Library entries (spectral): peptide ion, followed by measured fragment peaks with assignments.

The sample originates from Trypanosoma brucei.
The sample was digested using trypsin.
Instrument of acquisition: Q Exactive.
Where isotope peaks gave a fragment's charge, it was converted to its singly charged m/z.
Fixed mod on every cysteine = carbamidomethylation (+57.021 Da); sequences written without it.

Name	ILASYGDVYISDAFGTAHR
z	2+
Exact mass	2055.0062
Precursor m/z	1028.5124
# peak_mz  abundance  annotation
101.072  17
110.072  22  H immonium
120.081  38  F immonium
129.103  29
136.076  45  Y immonium
143.118  6
175.119  44  y1
185.165  20
199.181  40  a2
204.088  8
213.158  6
223.109  5
227.175  53  b2
228.135  12
230.114  12  int GTA
242.150  7
254.151  5
258.146  6
272.164  8
298.212  12  b3
303.177  8
329.181  6
336.121  7  int YGD
367.236  7  b4-H2O
432.185  6
495.186  7
541.281  7  y5
605.297  6
628.343  11
688.350  5  y6
747.409  7
757.334  9
759.390  48  y7
806.877  5
807.160  29
807.313  9
807.905  20
854.440  6
857.396  7  y8-NH3
858.837  5
859.058  27
934.466  6
935.459  10
961.449  100  y9
971.156  20
971.827  8
973.524  8
982.481  6  b9
993.923  9
1019.448  7
1020.473  7
1068.477  6
1069.508  6
1074.533  54  y10
1125.594  6
1169.540  34
1237.595  62  y11
1282.620  16
1336.648  19  y12
1451.695  11  y13
1456.710  5
1508.718  41  y14
1509.696  27
1613.035  12
ID confidence: 99%

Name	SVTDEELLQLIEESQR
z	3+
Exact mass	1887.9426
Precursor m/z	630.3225
# peak_mz  abundance  annotation
101.071  17  Q immonium
102.055  21  E immonium
120.081  100
136.076  70
147.113  25
159.113  59  a2
175.119  73  y1
185.165  9
187.107  18  b2
199.071  14
199.181  13
201.123  20
212.103  9
225.123  37
227.176  10
242.150  14
243.134  23
245.521  9
249.159  19
262.152  9
277.154  37
356.217  45  int ELL
374.217  24
390.209  11  y3
447.265  9
452.723  8
460.283  17
501.391  9
519.254  19  y4
574.327  63
648.291  68  y5
689.346  10
702.383  42
761.377  53  y6
776.381  42
793.294  10
873.531  11
874.473  11  y7
889.455  46
1002.537  16  y8
1047.204  11
1293.615  10
1528.227  11
ID confidence: 99%

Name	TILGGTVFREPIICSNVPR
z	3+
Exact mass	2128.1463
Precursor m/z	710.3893
# peak_mz  abundance  annotation
101.072  3
110.072  1
120.081  3  F immonium
129.103  1
136.076  2
142.123  1
143.118  2  int LG-CO
147.113  1
171.113  1  int LG
175.119  2  y1
186.088  1
187.110  1
187.144  47  a2
199.181  1
214.119  2  int NV
215.139  18  b2
228.134  1  int LGG
229.118  2
246.145  3
255.145  2  y2-NH3
272.172  2  y2
345.215  1
571.340  2
572.316  2  y5
677.320  2
733.351  1
734.399  3
757.423  1
790.404  2
845.436  4  y7
890.492  3
904.447  1
961.470  7
1005.563  1
1006.539  1
1019.543  1
1029.533  4
1046.558  5
1055.569  3  y9
1057.537  3
1074.555  7
1173.618  3
1184.617  1  y10
1207.612  3
1340.714  1  y11
1462.681  4
1487.779  6  y12
1586.851  5  y13
1687.892  4  y14
1744.918  14  y15
1783.937  4  y16-H2O
1801.940  55  y16
1897.008  6  y17-H2O
1915.025  100  y17
ID confidence: 99%